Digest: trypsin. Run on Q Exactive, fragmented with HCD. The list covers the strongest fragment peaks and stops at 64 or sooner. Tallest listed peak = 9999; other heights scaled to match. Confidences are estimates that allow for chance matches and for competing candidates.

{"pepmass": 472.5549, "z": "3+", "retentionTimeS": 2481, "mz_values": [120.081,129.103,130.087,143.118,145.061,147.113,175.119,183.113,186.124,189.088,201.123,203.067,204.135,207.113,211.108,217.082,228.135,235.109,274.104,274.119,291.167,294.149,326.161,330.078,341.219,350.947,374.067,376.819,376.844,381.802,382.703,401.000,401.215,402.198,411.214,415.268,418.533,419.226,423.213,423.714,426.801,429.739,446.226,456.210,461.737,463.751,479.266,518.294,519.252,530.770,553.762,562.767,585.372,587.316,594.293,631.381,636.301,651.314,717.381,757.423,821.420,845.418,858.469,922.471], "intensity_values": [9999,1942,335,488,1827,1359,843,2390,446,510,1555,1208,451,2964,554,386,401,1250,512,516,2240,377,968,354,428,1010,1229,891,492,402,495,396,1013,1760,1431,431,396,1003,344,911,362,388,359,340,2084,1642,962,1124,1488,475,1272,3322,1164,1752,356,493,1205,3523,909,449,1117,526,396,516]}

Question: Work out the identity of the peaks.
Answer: 120.081: immonium F, 129.103: y1-H2O+, 130.087: y1-NH3+, 145.061: b2+, 147.113: y1+, 186.124: internal-GK, 189.088: internal-DT-CO, 203.067: internal-SD, 207.113: internal-SF-CO, 217.082: internal-DT, 228.135: internal-GLG, 235.109: internal-SF, 274.104: internal-DTG, 274.119: b3-H2O+, 294.149: y2+, 326.161: y6++, 382.703: y7++, 411.214: y8++, 415.268: y4-CH4SO+, 429.739: y9-CH4SO++, 461.737: y9++, 479.266: y4+, 519.252: y10++, 530.770: y11-CH4SO++, 553.762: y11-H2O++, 562.767: y11++, 587.316: y6-CH4SO+, 594.293: y5+, 636.301: y12++, 651.314: y6+, 757.423: y8-CH4SO+, 821.420: y8+, 858.469: y9-CH4SO+, 922.471: y9+

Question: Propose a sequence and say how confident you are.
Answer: GSFSDTGLGDGKM(+15.99)K
Confidence in the match: very high
Could also be: none close

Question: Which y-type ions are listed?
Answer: y1, y2, y4, y5, y6, y7, y8, y9, y10, y11 and y12.

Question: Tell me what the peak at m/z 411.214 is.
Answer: m/z 411.214 is assigned as y8++, that is, the last 8 residues (GLGDGKMK), charge 2+.